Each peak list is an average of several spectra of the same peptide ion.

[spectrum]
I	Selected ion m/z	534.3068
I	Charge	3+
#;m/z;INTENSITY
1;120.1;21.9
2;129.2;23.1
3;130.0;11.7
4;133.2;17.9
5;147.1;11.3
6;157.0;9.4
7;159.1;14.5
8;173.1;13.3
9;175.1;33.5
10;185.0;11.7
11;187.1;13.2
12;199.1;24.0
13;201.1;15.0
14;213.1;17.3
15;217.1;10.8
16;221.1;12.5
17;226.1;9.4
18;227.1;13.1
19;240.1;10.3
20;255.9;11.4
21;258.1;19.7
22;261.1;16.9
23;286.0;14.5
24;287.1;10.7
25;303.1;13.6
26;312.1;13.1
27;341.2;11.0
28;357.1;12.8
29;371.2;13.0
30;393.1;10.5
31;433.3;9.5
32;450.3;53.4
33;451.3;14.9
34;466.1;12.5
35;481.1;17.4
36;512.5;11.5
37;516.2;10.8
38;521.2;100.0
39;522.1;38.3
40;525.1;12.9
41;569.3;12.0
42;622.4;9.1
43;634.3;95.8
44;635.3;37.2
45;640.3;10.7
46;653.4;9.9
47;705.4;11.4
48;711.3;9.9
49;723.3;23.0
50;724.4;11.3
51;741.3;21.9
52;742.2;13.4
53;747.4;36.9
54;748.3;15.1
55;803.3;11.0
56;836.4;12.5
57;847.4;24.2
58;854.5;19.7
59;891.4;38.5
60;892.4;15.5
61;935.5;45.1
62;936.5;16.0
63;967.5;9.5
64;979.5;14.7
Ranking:
1. EKPDVATLLLAFQR: 0.99
Modifications: none; Elemental formula: C73H121N19O21; Calculated mass: 1599.8984 Da; Intensity explained: 52%; Cleavages seen: 10 of 13; Order not fixed by the main ion series: E1-K2, P3-V5
Ion assignments: y1 = 175.1, y2 = 303.1, y3 = 450.3, y4 = 521.2, y5 = 634.3, y6 = 747.4, b2 = 258.1, b5 = 569.3, b6 = 640.3, b7 = 741.3, b7²⁺ = 371.2, b8 = 854.5, b9 = 967.5, y1-H2O = 157.0, b2-H2O = 240.1, b7-H2O = 723.3, b8-H2O = 836.4, immonium F = 120.1, y3+i = 451.3, y4+i = 522.1, y5+i = 635.3, b7-H2O+i = 724.4, b7+i = 742.2, y6+i = 748.3

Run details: This sample is of Zea mays origin. Ion dissociation was performed by HCD. Fragments were measured at unit resolution, so match them within 0.5 m/z.